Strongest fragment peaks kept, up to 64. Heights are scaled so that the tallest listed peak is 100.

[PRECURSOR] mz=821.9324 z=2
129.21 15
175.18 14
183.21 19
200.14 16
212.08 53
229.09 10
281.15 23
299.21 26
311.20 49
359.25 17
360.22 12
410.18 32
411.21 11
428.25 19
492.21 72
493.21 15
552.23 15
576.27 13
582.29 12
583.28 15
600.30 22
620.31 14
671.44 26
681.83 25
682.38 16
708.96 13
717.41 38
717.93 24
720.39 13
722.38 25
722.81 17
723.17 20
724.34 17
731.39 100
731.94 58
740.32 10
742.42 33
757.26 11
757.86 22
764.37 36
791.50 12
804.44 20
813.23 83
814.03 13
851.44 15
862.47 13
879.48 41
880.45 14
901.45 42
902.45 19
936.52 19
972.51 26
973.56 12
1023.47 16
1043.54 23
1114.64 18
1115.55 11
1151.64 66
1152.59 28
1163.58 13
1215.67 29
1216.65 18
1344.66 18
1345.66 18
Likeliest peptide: KAVETAAAHGSKPNVY - 0.99
Formula: C72H115N21O23
Backbone bonds with an ion: 14 of 15
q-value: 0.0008
Organism: Homo sapiens
Observed mass: 1641.850 Da
Termini: one end was not made by the enzyme
Order not shown by the fragments: P13-N14
Fragment matches: 281.15 -> y2; 492.21 -> y4; 620.31 -> y5; 764.37 -> y7; 901.45 -> y8; 972.51 -> y9; 1043.54 -> y10; 1114.64 -> y11; 1215.67 -> y12; 1344.66 -> y13; 757.86 -> y15^2; 200.14 -> b2; 299.21 -> b3; 428.25 -> b4; 600.30 -> b6; 671.44 -> b7; 742.42 -> b8; 879.48 -> b9; 936.52 -> b10; 1023.47 -> b11; 1151.64 -> b12; 576.27 -> b12^2; 681.83 -> b14^2; 731.39 -> b15^2; 183.21 -> b2-NH3; 410.18 -> b4-H2O; 582.29 -> b6-H2O; 583.28 -> b6-NH3; 862.47 -> b9-NH3; 851.44 -> a9; 813.23 -> parent-H2O^2; 493.21 -> y4+i; 880.45 -> b9+i; 902.45 -> y8+i; 973.56 -> y9+i; 1115.55 -> y11+i; 1152.59 -> b12+i; 1216.65 -> y12+i

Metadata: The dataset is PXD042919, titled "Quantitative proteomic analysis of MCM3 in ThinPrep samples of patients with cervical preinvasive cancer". Sample organism: Homo sapiens. Pilot clinical proteomics study testing whether proteins measured in residual ThinPrep cervical cytology samples (notably MCM3 and EVPL) can discriminate women with no lesion (NILM), ASC-US and low-grade lesion or worse (≥LSIL). These runs are the label-free DDA shotgun analyses of individual patient ThinPrep samples, measured in monthly batches on two Orbitrap instruments; targeted PRM was used for quantification. Sample conditions: material: cervical cytology cells (ThinPrep liquid-based sample); method: Orbitrap Fusion Lumos, DDA. Enzymatic digestion was performed using trypsin. The fragment scans are low resolution (about ±0.5 m/z).